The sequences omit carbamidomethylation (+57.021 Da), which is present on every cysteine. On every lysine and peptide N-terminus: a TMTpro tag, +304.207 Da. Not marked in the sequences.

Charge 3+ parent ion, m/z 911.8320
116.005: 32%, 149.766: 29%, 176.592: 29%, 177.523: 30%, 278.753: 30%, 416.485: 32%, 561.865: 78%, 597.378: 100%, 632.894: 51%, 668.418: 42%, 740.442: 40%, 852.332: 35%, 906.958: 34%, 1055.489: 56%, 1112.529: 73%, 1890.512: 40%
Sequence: GKGTVAAAASGAAGGGGGGAGAGAPGGGR (90%)
Calculated monoisotopic mass: 2732.4563 Da | Precursor mass error: +6.5 ppm | Bond coverage: 7 of 28 | Species: Mus musculus | Observed mass: 2732.474 Da | Residues the ladder does not order: G1-A6, S10-G11, G15-R29
Assignments: [(597.38, "b7 2+"), (561.87, "b6 2+"), (1112.53, "y16"), (1055.49, "y15"), (632.89, "b8 2+"), (668.42, "b9 2+"), (740.44, "b11 2+")]

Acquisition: The sample analysed here came from Mus musculus. Sample details: material: medial prefrontal cortex. The peptides result from digestion with trypsin. Data were collected on Orbitrap Fusion Lumos.